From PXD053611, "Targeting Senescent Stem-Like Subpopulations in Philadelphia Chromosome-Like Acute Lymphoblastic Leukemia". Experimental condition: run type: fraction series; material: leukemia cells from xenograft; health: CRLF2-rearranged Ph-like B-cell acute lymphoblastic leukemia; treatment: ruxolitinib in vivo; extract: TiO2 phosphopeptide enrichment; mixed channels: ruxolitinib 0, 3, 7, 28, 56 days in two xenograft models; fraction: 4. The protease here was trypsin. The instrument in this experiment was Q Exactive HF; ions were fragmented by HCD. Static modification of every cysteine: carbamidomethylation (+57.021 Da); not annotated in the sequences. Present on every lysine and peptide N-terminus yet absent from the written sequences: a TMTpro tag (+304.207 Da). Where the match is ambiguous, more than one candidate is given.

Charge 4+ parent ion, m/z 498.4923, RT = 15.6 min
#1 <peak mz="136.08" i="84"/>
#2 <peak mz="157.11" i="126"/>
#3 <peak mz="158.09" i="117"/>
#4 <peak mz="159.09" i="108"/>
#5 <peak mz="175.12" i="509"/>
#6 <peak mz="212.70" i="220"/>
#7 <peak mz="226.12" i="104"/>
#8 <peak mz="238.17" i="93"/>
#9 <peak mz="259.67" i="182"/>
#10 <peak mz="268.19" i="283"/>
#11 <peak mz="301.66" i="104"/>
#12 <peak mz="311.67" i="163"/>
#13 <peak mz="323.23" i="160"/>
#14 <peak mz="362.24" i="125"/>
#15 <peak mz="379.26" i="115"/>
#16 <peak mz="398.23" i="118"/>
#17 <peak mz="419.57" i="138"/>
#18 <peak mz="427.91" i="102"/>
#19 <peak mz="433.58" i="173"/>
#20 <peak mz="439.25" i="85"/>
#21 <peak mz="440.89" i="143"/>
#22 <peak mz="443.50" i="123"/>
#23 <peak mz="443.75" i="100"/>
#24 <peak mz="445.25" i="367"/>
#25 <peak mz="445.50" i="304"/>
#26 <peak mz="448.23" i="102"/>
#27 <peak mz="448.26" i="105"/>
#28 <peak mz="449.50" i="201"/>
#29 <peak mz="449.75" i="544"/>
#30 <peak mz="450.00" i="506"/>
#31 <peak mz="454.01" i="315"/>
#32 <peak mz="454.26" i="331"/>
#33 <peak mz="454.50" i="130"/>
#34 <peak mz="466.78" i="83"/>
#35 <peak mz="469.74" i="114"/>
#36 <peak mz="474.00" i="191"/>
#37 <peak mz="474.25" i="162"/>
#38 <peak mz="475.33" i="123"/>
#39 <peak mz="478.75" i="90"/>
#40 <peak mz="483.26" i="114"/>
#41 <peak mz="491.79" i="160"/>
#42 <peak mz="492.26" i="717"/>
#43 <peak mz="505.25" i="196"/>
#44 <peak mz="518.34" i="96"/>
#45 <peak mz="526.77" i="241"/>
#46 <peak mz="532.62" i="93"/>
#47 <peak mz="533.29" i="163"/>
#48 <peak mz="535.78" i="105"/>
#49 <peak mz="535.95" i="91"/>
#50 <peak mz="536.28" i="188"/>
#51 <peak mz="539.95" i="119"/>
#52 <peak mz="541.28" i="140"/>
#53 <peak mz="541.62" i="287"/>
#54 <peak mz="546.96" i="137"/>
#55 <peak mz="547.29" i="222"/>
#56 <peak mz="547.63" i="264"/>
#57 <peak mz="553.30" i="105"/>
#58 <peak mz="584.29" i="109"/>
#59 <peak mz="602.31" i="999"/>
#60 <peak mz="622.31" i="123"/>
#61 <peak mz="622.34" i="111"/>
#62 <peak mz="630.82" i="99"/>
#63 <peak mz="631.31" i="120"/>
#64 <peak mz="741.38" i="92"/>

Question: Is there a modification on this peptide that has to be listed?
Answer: Yes. Present: phosphorylation on S3 and phosphorylation on S5.

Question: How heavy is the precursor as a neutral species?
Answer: Result 1989.940 Da; calc: (m/z − 1.00728) × 4.

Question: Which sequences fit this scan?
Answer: GRS[+79.9663]RS[+79.9663]PQRPGWSR
Confidence: very strong, 99%
Could also be: n/a

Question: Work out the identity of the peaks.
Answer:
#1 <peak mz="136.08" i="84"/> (unassigned)
#2 <peak mz="157.11" i="126"/> (y1-H2O+)
#3 <peak mz="158.09" i="117"/> (y1-NH3+)
#4 <peak mz="159.09" i="108"/> (imm W)
#5 <peak mz="175.12" i="509"/> (y1+)
#6 <peak mz="212.70" i="220"/> (unassigned)
#7 <peak mz="226.12" i="104"/> (unassigned)
#8 <peak mz="238.17" i="93"/> (unassigned)
#9 <peak mz="259.67" i="182"/> (b2++)
#10 <peak mz="268.19" i="283"/> (unassigned)
#11 <peak mz="301.66" i="104"/> (y5++)
#12 <peak mz="311.67" i="163"/> (unassigned)
#13 <peak mz="323.23" i="160"/> (unassigned)
#14 <peak mz="362.24" i="125"/> (b1+)
#15 <peak mz="379.26" i="115"/> (unassigned)
#16 <peak mz="398.23" i="118"/> (unassigned)
#17 <peak mz="419.57" i="138"/> (unassigned)
#18 <peak mz="427.91" i="102"/> (unassigned)
#19 <peak mz="433.58" i="173"/> (unassigned)
#20 <peak mz="439.25" i="85"/> (unassigned)
#21 <peak mz="440.89" i="143"/> (unassigned)
#22 <peak mz="443.50" i="123"/> (unassigned)
#23 <peak mz="443.75" i="100"/> (unassigned)
#24 <peak mz="445.25" i="367"/> (unassigned)
#25 <peak mz="445.50" i="304"/> (unassigned)
#26 <peak mz="448.23" i="102"/> (y3+)
#27 <peak mz="448.26" i="105"/> (unassigned)
#28 <peak mz="449.50" i="201"/> (unassigned)
#29 <peak mz="449.75" i="544"/> (unassigned)
#30 <peak mz="450.00" i="506"/> (unassigned)
#31 <peak mz="454.01" i="315"/> (unassigned)
#32 <peak mz="454.26" i="331"/> (unassigned)
#33 <peak mz="454.50" i="130"/> (unassigned)
#34 <peak mz="466.78" i="83"/> (unassigned)
#35 <peak mz="469.74" i="114"/> (unassigned)
#36 <peak mz="474.00" i="191"/> (prec-H3PO4++++)
#37 <peak mz="474.25" i="162"/> (prec-H3PO4++++ iso1)
#38 <peak mz="475.33" i="123"/> (unassigned)
#39 <peak mz="478.75" i="90"/> (unassigned)
#40 <peak mz="483.26" i="114"/> (y8-H2O++)
#41 <peak mz="491.79" i="160"/> (unassigned)
#42 <peak mz="492.26" i="717"/> (y8++)
#43 <peak mz="505.25" i="196"/> (y4+)
#44 <peak mz="518.34" i="96"/> (b2+)
#45 <peak mz="526.77" i="241"/> (y9-H3PO4++)
#46 <peak mz="532.62" i="93"/> (unassigned)
#47 <peak mz="533.29" i="163"/> (unassigned)
#48 <peak mz="535.78" i="105"/> (unassigned)
#49 <peak mz="535.95" i="91"/> (unassigned)
#50 <peak mz="536.28" i="188"/> (unassigned)
#51 <peak mz="539.95" i="119"/> (unassigned)
#52 <peak mz="541.28" i="140"/> (unassigned)
#53 <peak mz="541.62" i="287"/> (unassigned)
#54 <peak mz="546.96" i="137"/> (unassigned)
#55 <peak mz="547.29" i="222"/> (unassigned)
#56 <peak mz="547.63" i="264"/> (unassigned)
#57 <peak mz="553.30" i="105"/> (unassigned)
#58 <peak mz="584.29" i="109"/> (y5-H2O+)
#59 <peak mz="602.31" i="999"/> (y5+)
#60 <peak mz="622.31" i="123"/> (unassigned)
#61 <peak mz="622.34" i="111"/> (unassigned)
#62 <peak mz="630.82" i="99"/> (unassigned)
#63 <peak mz="631.31" i="120"/> (unassigned)
#64 <peak mz="741.38" i="92"/> (y6-NH3+)

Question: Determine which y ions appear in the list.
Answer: y1, y3, y4, y5 and y8.

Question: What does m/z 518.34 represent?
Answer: The annotation at m/z 518.34 is b2+, which stands for the first 2 residues (GR), charge 1+.

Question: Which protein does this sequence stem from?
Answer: Serine/arginine repetitive matrix protein 2 (Srrm2, Q8BTI8), residues 529 to 541.

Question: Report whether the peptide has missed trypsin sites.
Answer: No cut occurred after R2 and R4, so the count is 2.